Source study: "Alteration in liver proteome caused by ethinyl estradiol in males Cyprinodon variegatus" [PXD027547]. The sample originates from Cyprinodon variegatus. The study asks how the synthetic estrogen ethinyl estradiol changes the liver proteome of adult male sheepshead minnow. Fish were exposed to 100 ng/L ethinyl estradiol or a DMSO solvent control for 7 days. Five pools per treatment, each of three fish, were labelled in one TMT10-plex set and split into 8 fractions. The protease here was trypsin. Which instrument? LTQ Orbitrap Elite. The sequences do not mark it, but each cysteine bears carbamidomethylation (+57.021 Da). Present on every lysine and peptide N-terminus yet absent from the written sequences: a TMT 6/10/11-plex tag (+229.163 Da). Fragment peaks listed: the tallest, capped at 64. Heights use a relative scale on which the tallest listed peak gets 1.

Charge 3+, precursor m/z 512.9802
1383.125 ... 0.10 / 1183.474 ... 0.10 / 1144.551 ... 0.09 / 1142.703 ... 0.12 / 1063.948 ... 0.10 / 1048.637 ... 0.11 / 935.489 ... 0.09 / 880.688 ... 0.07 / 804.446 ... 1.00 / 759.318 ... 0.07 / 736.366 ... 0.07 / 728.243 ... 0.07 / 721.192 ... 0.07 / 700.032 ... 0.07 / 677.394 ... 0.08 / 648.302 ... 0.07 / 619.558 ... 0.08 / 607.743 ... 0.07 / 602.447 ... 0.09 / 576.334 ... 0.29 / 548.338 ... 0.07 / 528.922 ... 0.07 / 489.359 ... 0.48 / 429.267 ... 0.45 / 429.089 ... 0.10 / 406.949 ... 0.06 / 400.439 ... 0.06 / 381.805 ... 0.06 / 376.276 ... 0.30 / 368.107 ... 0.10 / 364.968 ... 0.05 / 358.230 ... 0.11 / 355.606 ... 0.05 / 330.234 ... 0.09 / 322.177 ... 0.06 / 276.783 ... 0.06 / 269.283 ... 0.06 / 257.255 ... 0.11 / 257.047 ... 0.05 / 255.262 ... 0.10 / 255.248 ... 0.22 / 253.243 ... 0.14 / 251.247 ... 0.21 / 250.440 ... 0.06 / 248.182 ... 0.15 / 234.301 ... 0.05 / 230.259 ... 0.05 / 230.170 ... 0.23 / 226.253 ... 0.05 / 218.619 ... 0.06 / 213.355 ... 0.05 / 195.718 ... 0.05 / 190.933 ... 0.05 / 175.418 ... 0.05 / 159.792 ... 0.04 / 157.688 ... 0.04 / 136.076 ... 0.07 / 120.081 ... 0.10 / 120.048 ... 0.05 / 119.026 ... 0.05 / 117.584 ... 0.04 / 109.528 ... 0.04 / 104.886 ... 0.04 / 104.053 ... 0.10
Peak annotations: Imm-M (104.05); Imm-F (120.08); intact tag (230.17); a1 (330.23); b1 (358.23); y1 (376.28); b2 (429.27); y2 (489.36); a3 (548.34); b3 (576.33); y3 (602.45); b5 (804.45); b6 (935.49)
Peptide candidates:
1. QAFLDMLLK - 99%
Modified residues: only the fixed ones; Molecular formula: C66[13C]8H123N13[15N]2O17S; Monoisotopic mass: 1535.9151 Da; Error: +2.4 ppm; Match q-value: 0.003; Measured neutral mass: 1535.919 Da